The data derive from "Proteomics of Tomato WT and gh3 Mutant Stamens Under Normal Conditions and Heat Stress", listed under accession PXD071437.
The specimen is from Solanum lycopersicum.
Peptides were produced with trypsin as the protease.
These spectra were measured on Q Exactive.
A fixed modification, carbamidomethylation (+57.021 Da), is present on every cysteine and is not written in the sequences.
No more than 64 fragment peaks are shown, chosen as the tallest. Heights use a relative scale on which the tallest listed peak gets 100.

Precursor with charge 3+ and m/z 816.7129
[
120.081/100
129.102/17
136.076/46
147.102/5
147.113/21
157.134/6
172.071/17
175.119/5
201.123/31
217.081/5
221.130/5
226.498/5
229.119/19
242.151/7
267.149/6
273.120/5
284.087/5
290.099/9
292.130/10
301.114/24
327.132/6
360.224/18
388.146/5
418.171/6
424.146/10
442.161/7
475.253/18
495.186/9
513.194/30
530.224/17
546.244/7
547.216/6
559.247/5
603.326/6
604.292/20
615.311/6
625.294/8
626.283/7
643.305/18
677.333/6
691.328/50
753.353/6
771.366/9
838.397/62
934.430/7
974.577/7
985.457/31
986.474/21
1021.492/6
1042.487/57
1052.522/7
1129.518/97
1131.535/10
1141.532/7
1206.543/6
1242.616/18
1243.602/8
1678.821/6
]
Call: NGESAAIQYGSGAISGFFSEDNVK
Chance of being right: 99%
Modifications: none
Elemental formula: C106H158N28O39
Matched intensity: 82%
From protein: Aspartic proteinase (LOC101258506, A0A3Q7EX61)
Residues: 141-164
Measured neutral mass: 2447.117 Da
Residues whose order the peaks leave open: N1-G2, G10-A13, N22-V23
Assigned peaks: y1 (147.113); y3 (360.224); y4 (475.253); y5 (604.292); y6 (691.328); y7 (838.397); y8 (985.457); y9 (1042.487); y10 (1129.518); y11 (1242.616); b2 (172.071); b3 (301.114); b4 (388.146); b6 (530.224); b7 (643.305); b8 (771.366); b9 (934.430); b13 (1206.543); y1-H2O (129.102); y19-H2O²⁺ (986.474); b3-NH3 (284.087); b5-NH3 (442.161); b6-NH3 (513.194); b7-H2O (625.294); b7-NH3 (626.283); b8-H2O (753.353); a3 (273.120); a7 (615.311); internal IS (201.123); internal ES (217.081); internal IQ (242.151); internal QY (292.130); imm(F) (120.081); imm(Y) (136.076)